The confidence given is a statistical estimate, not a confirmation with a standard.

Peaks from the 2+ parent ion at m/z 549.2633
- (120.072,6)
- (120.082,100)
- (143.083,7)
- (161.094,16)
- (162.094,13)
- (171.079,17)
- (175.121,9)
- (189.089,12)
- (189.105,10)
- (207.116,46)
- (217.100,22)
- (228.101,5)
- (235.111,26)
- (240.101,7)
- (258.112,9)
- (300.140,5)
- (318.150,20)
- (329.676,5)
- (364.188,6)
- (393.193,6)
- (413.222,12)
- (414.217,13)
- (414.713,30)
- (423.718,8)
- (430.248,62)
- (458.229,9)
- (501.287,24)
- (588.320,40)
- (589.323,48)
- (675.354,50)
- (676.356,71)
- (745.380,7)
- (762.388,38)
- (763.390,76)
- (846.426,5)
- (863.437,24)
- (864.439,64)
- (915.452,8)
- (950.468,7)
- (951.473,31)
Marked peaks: 175.121 y1; 430.248 y4; 501.287 y5; 588.320 y6; 675.354 y7; 762.388 y8; 863.437 y9; 950.468 y10; 235.111 b2; 413.222 y4-17; 217.100 b2-18; 318.150 b3-18; 207.116 a2; 161.094 int(ST-28); 171.079 int(ST-18); 189.089 int(ST); 120.082 immonium F
Leading candidate: FSTSSSAPASR
Chance of being right: 99%
Could also be: none
Modifications: none
Elemental formula: C45H72N14O18
Monoisotopic mass: 1096.5149 Da
Mass error: -2.6 ppm
Explained intensity: 54%
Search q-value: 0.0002
From protein: Uncharacterized protein At5g13310 (T31B5_130, Q9LYU5)
Species: Arabidopsis thaliana
Residues the ladder does not order: P8-S10

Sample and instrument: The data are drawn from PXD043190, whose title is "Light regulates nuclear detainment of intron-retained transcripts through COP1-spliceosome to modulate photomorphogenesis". The sample analysed here came from Arabidopsis thaliana. Sample details: genotype: DCS3 overexpression (HA tag); treatment: immunoprecipitation bait DCS3 (HA tag). Proteolysis: trypsin. Mass spectrometer Orbitrap Fusion, fragmentation HCD.